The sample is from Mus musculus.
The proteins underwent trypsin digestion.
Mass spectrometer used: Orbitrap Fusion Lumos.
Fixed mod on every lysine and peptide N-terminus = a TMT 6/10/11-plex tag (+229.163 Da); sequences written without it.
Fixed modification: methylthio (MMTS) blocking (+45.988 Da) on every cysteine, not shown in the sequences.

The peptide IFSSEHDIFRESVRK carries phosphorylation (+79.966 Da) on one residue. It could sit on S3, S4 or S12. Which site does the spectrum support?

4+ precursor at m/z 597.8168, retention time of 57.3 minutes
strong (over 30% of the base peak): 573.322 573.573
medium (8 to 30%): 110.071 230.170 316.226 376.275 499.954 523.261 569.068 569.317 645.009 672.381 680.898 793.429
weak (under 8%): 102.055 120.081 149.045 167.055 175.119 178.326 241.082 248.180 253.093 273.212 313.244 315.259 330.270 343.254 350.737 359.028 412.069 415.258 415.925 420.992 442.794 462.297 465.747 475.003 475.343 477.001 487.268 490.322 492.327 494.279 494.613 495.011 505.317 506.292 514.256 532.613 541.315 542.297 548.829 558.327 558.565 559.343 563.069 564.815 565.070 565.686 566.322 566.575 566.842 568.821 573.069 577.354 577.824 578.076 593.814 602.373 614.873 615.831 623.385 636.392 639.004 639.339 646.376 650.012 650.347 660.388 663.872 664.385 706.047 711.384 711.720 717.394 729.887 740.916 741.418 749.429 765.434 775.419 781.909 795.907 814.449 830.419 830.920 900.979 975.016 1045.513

S12 fits b7++ at 523.261, b4+ at 664.385 and b5+ at 793.429; the alternative, S4, fails to. When tested against b7++ at 523.261, b4+ at 664.385 and b5+ at 793.429, the placement at S12 holds and the placement at S3 does not. Site assignment: S12 (IFSSEHDIFRES[Phospho]VRK).

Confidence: high, 99%
Annotation:
376.275	y1+
316.226	y3++
542.297	y6++
615.831	y7++
729.887	y9++
532.613	y10+++
343.254	b1+
490.322	b2+
577.354	b3+
664.385	b4+
793.429	b5+
465.747	b6++
1045.513	b7+
523.261	b7++
795.907	b11++
350.737	y4-H3PO4++
415.258	y5-H3PO4++
566.842	y7-H3PO4++
623.385	y8-H3PO4++
680.898	y9-H3PO4++
749.429	y10-H3PO4++
900.979	y13-H3PO4++
559.343	b3-H2O+
646.376	b4-H2O+
775.419	b5-H2O+
514.256	b7-H2O++
830.419	b12-H3PO4++
315.259	a1+
636.392	a4+
765.434	a5+
573.322	prec-H3PO4++++
102.055	E immonium
110.071	H immonium
120.081	F immonium
230.170	cleaved tag
573.573	prec-H3PO4++++ iso1
830.920	b12-H3PO4++ iso1